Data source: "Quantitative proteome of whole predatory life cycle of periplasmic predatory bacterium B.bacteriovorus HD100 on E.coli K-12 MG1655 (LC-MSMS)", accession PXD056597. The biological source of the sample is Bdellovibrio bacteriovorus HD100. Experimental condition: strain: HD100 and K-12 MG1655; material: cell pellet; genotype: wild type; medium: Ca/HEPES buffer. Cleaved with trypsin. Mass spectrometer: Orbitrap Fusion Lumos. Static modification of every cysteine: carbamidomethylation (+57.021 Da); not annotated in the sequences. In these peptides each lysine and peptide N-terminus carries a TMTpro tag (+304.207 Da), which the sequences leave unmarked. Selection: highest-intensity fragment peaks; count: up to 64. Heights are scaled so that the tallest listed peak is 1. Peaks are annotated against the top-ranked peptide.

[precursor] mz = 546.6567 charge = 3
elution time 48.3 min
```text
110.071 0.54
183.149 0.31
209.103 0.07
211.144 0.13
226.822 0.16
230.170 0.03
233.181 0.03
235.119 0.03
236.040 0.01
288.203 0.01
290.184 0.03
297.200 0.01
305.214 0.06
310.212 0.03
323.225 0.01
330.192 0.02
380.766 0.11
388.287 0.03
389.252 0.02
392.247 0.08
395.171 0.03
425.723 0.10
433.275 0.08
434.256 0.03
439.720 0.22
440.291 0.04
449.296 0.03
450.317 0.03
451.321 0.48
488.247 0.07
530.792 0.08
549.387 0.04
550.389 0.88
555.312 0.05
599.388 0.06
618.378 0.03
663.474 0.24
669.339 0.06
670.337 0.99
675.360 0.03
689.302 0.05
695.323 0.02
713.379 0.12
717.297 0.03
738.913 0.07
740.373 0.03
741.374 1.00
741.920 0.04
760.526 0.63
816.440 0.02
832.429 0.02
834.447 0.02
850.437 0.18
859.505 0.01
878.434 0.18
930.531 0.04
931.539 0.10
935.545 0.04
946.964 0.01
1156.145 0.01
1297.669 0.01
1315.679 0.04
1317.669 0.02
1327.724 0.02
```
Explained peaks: 741.374 b4, 670.337 b3, 550.389 y2, 760.526 y4, 110.071 imm. H, 451.321 y1, 183.149 PI-CO internal, 663.474 y3, 439.720 b5^2, 878.434 b5, 850.437 a5, 211.144 PI internal, 713.379 a4, 380.766 y4^2, 392.247 b1, 209.103 AH internal, 488.247 b6^2, 305.214 tag ion, 555.312 b2, 310.212 PIV internal, 235.119 HP internal, 449.296 y5^2
Candidate: SYDAHPIVK 0.50; else SYDAHPLVK 0.50
The sequence fits with Ile and with Leu.
Precursor neutral mass: 1636.948 Da